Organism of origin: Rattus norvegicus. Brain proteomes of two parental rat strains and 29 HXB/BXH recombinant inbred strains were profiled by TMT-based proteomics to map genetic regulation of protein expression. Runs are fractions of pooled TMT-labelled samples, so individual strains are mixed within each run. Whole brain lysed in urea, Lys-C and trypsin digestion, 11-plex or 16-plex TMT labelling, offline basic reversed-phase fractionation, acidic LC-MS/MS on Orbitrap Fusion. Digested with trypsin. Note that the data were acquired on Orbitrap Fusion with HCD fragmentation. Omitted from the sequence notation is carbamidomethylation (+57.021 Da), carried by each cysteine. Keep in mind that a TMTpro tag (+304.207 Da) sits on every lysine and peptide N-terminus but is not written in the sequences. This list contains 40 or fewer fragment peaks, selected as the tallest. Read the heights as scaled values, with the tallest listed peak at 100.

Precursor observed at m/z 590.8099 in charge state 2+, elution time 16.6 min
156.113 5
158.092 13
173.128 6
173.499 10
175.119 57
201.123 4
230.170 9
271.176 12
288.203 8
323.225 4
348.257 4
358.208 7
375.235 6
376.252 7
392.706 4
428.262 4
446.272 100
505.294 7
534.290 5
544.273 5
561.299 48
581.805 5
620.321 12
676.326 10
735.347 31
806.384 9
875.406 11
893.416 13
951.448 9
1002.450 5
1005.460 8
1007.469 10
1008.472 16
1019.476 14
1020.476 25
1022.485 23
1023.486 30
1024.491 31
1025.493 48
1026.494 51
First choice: AEDDASLR (0.99)
Modifications: only the fixed ones
Intensity explained: 55%
Backbone bonds with an ion: 7 of 7
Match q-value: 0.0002
From protein: Deoxyuridine 5'-triphosphate nucleotidohydrolase (Dut, P70583)
Taxon: Rattus norvegicus
Precursor neutral mass: 1179.605 Da
Matched peaks: 158.092 y1-NH3; 173.128 internal-SL-CO; 175.119 y1; 201.123 internal-SL; 271.176 y2-NH3; 288.203 y2; 348.257 a1; 358.208 y3-NH3; 375.235 y3; 376.252 b1; 428.262 y4-H2O; 446.272 y4; 505.294 b2; 544.273 y5-NH3; 561.299 y5; 581.805 precursor-H2O++; 620.321 b3; 676.326 y6; 735.347 b4; 806.384 b5; 875.406 b6-H2O; 893.416 b6